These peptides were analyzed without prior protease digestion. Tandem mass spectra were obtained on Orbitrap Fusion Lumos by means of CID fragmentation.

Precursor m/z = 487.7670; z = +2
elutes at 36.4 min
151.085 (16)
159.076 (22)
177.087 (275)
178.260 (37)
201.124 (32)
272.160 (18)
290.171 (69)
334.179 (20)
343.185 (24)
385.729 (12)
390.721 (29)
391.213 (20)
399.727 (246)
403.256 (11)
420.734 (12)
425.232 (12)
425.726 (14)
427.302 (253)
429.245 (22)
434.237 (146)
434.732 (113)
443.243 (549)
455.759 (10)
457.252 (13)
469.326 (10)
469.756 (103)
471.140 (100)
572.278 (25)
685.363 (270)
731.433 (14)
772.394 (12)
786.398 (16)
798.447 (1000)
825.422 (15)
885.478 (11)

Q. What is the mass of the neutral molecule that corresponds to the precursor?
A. In daltons, 973.519, from (m/z − 1.00728) × 2.

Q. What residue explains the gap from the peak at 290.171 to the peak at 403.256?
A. Here the gap is 113.085, a match for leucine or isoleucine (L/I) with its residue mass of 113.084.

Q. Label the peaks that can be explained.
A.
y2	177.087
y3	290.171
y4	403.256
b5	572.278
b6	685.363
b6++	343.185
b7	798.447
b7++	399.727
b8	885.478
b8++	443.243
y2-H2O	159.076
y3-H2O	272.160
b6-H2O++	334.179
b7-H2O++	390.721
b7-NH3++	391.213
b8-H2O++	434.237
b8-NH3++	434.732
int(SL)	201.124

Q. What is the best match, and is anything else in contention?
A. REAQSLISA
How sure: 0.95
Close rivals: none

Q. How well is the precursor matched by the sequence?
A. The deviation from the calculated m/z of 487.7669 is +0.2 ppm.

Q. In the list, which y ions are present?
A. y2, y3 and y4.